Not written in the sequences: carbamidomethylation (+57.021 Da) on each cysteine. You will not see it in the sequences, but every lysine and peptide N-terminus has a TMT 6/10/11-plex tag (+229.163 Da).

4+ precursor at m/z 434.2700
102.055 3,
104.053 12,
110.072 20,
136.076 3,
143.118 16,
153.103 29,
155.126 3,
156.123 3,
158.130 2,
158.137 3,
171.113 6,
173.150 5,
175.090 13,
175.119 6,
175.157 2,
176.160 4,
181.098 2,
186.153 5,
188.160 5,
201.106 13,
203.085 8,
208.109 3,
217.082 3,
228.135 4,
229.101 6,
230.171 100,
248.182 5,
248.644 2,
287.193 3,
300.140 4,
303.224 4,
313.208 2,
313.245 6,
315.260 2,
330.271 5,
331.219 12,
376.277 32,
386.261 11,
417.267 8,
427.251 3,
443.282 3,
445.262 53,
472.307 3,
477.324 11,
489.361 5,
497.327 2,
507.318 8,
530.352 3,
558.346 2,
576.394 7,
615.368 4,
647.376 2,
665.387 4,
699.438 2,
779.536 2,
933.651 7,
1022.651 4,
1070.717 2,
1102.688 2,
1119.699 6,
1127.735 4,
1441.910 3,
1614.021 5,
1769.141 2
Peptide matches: {"TNLGPKGTMK": 0.99}
Modifications: only the fixed ones | Mass error: +1.8 ppm | Share of listed intensity explained: 49% | Bond coverage: 8 of 9 | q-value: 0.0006
Explained peaks: 104.053 = imm(M), 230.171 = intact tag, 303.224 = a1, 331.219 = b1, 376.277 = y1, 417.267 = a2, 427.251 = b2-H2O, 445.262 = b2, 507.318 = y2, 530.352 = a3, 558.346 = b3, 615.368 = b4, 647.376 = y4-H2O, 665.387 = y4, 1022.651 = y5, 1119.699 = y6

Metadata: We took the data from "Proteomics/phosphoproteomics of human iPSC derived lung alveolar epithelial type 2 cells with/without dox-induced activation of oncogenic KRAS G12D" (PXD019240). The biological source of the sample is Homo sapiens. The sample: strain: iPSC line with NKX2-1 GFP and SFTPC tdTomato reporters; material: iPSC-derived alveolar epithelial type 2 cells; genotype: doxycycline-inducible KRAS G12D in AAVS1; extract: whole proteome; tmt mix: doxycycline vs vehicle. Protease for the digest: trypsin. The instrument in this experiment was Q Exactive HF-X. The software merged each recognised isotope cluster into one peak at charge 1.